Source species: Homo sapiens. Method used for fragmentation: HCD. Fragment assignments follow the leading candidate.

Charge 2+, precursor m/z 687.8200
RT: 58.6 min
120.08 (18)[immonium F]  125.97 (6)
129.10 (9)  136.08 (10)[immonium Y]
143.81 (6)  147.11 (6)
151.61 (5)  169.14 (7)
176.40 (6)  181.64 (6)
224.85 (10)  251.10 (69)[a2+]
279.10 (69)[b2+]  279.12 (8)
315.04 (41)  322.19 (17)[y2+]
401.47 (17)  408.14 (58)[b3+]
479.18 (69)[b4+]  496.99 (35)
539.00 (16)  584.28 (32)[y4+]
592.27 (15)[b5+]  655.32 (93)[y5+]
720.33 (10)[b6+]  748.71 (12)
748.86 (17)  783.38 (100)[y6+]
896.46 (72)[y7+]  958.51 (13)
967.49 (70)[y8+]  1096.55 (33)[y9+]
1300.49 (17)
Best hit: DYEALQAFDFR, probability 99%
Modifications: none
Chemical formula: C63H87N15O20
Calculated mass: 1373.6252 Da
Intensity explained: 76%
Bond coverage: 7 of 10
Order taken from the database: D1-Y2, F8-D9, F10-R11